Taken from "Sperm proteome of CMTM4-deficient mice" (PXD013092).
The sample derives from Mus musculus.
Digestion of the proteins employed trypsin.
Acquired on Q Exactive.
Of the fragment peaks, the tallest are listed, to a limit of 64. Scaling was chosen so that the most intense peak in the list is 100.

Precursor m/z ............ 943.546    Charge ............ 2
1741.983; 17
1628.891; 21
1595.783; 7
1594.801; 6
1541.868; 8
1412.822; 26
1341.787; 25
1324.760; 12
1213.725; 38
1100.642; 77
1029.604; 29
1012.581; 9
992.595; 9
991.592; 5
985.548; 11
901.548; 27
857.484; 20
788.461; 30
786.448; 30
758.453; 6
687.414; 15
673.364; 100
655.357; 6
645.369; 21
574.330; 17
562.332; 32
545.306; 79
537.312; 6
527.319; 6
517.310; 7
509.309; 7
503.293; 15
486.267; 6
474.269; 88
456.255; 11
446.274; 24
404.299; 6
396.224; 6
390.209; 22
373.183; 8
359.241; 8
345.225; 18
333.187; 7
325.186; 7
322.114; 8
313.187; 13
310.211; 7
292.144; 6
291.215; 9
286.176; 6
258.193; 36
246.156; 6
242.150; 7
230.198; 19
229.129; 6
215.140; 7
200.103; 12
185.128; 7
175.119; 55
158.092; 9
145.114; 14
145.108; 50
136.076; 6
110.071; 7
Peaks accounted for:
m/z 175.119: y1 +R
m/z 246.156: y2 +A
m/z 333.187: y3 +S
m/z 390.209: y4 +G
m/z 503.293: y5 +L
m/z 574.330: y6 +A
m/z 687.414: y7 +L
m/z 788.461: y8 +T
m/z 901.548: y9 +L
m/z 1029.604: y10 +Q
m/z 1100.642: y11 +A
m/z 1213.725: y12 +L
m/z 1341.787: y13 +Q
m/z 1412.822: y14 +A
m/z 1541.868: y15 +E
m/z 1628.891: y16 +S
m/z 258.193: b1 +(itraq4)-L
m/z 345.225: b2 +S
m/z 474.269: b3 +E
m/z 545.306: b4 +A
m/z 673.364: b5 +Q
m/z 786.448: b6 +L
m/z 857.484: b7 +A
m/z 985.548: b8 +Q
m/z 158.092: y1-NH3
m/z 229.129: y2-NH3
m/z 373.183: y4-NH3
m/z 486.267: y5-NH3
m/z 1012.581: y10-NH3
m/z 1324.760: y13-NH3
m/z 456.255: b3-H2O
m/z 655.357: b5-H2O
m/z 230.198: a1
m/z 446.274: a3
m/z 517.310: a4
m/z 645.369: a5
m/z 758.453: a6
m/z 185.128: internal LA
m/z 200.103: internal AQ
m/z 215.140: internal LT
m/z 242.150: internal QL
m/z 286.176: internal TLA
m/z 313.187: internal AQL
m/z 145.108: tag ion
Top candidate: (itraq4)-LSEAQLAQLTLALGSAR
Est. probability: 99%
Modifications: an iTRAQ 4-plex tag on the N-terminus; Elemental formula: C79[13C]3H144N23[15N]O26; Calculated monoisotopic mass: 1885.0755 Da; Matched intensity: 85%; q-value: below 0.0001; Taxon: Mus musculus; Measured neutral mass: 1885.077 Da; Stretches of unproven order: none